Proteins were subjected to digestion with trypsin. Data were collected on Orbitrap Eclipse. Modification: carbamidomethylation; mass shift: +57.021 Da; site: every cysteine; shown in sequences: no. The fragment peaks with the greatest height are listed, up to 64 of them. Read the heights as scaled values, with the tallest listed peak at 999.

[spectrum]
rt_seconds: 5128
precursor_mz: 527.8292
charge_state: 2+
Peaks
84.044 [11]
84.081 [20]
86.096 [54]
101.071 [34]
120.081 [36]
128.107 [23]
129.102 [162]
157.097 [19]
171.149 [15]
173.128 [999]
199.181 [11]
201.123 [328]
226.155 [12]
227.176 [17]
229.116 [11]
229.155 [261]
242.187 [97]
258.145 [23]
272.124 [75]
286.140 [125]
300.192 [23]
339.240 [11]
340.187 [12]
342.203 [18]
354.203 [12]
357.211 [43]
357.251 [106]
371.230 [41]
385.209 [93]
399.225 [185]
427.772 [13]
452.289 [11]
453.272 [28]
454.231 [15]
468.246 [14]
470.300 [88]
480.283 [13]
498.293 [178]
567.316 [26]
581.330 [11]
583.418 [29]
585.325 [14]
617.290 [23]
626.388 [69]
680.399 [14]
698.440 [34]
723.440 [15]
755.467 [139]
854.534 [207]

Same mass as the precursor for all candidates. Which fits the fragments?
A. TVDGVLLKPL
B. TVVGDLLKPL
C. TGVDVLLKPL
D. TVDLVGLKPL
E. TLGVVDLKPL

Candidate B. Matching b and y ions: 7 for A, 11 for B, 5 for C, 6 for D and 5 for E.

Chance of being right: 0.99
What each peak is: {"229.16": "y2", "357.25": "y3", "583.42": "y5", "698.44": "y6", "755.47": "y7", "854.53": "y8", "427.77": "y8^2+", "201.12": "b2", "300.19": "b3", "357.21": "b4", "585.33": "b6", "339.24": "y3-H2O", "454.23": "b5-H2O", "567.32": "b6-H2O", "680.40": "b7-H2O", "173.13": "a2", "129.10": "int. VG-CO", "157.10": "int. VG", "199.18": "int. LL-CO", "226.16": "int. KP", "227.18": "int. LL", "229.12": "int. DL", "242.19": "int. LK", "272.12": "int. VGD", "286.14": "int. GDL", "342.20": "int. DLL", "385.21": "int. VGDL", "399.23": "int. GDLL", "470.30": "int. DLLK", "84.08": "imm K-NH3", "86.10": "imm L/I"}